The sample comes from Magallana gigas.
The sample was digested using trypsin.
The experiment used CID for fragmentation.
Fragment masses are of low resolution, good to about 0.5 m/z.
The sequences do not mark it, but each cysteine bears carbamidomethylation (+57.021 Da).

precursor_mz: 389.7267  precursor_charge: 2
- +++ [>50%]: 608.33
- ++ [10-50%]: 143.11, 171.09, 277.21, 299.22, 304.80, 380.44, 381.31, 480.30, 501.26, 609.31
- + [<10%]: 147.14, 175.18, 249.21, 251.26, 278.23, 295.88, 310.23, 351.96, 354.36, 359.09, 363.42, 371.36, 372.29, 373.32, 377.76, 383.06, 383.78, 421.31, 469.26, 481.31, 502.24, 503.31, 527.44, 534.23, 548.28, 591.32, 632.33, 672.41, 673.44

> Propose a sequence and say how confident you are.
#1 AVQVAYK | near certain, 99%

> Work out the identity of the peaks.
a2 143.11
y1 147.14
b2 171.09
b3 299.22
y5++ 304.80
y2 310.23
y6++ 354.36
b5 469.26
y4 480.30
y4 isotope 481.31
y5-NH3 591.32
y5 608.33
y5 isotope 609.31
b6 632.33

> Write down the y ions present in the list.
y1, y2, y4, y5 and y6.

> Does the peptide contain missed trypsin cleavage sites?
Count: 0.

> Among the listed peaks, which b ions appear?
b2, b3, b5 and b6.